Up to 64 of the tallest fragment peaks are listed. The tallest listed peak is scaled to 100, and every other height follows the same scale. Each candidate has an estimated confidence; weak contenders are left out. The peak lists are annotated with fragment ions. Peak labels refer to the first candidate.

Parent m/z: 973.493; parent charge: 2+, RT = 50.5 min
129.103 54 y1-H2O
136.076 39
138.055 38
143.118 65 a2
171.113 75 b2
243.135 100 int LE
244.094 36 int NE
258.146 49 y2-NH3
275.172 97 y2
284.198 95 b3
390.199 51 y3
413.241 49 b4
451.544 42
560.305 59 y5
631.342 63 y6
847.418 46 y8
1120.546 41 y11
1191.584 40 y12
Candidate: GILEVNEASSVSEAGIDQK (firm)
Chemical formula: C81H136N22O33
Calculated mass: 1944.9640 Da
Bond coverage: 10 of 18
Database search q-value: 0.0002
Observed mass: 1944.971 Da

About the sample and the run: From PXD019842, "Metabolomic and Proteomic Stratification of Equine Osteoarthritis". The material is from Equus caballus. Recorded for this sample: material: synovial fluid; extract: ProteoMiner depleted. Proteins were digested with trypsin. For these measurements the instrument was Q Exactive.